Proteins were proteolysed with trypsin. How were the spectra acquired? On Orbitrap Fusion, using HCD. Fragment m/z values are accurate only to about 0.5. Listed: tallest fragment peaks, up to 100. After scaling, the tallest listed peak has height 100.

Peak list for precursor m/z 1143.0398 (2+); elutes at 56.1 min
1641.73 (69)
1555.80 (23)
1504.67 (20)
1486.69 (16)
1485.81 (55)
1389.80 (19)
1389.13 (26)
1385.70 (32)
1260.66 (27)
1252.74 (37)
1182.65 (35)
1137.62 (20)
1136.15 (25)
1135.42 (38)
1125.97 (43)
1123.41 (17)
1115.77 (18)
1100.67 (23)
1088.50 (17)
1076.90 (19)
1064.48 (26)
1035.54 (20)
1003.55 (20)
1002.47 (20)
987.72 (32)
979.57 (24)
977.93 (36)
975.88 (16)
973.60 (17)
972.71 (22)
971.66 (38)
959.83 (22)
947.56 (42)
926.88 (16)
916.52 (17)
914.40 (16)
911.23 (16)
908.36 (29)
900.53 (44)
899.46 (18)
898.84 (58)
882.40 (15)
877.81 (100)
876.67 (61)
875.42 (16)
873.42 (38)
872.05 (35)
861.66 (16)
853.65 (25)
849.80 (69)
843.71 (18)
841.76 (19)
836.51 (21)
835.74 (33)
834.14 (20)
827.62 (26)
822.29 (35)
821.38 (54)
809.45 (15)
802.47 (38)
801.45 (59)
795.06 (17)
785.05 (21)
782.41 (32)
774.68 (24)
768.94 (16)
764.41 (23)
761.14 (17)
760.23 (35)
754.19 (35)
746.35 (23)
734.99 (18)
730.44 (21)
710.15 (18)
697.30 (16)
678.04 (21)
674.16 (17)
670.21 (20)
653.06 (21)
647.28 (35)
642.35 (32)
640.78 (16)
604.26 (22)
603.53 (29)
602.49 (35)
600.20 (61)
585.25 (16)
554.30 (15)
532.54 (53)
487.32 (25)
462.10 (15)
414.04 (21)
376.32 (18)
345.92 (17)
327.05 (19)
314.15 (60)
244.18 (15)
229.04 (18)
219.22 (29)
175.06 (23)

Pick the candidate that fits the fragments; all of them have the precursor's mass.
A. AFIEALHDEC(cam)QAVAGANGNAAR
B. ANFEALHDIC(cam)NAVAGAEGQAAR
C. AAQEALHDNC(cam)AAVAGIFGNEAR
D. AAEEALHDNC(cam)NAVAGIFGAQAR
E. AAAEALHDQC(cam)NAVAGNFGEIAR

Option: A; peptide: AFIEALHDEC(cam)QAVAGANGNAAR.

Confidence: 99%
Fragment ions: 877.81: y17^2+; 801.45: y9; 532.54: b5; 900.53: y10; 802.47: y9 isotope; 971.66: y11; 977.93: y19^2+; 602.49: y6; 782.41: b7; 1385.70: b12; 219.22: b2; 175.06: y1; 764.41: b7-18; 1555.80: b14; 972.71: y11 isotope; 730.44: y8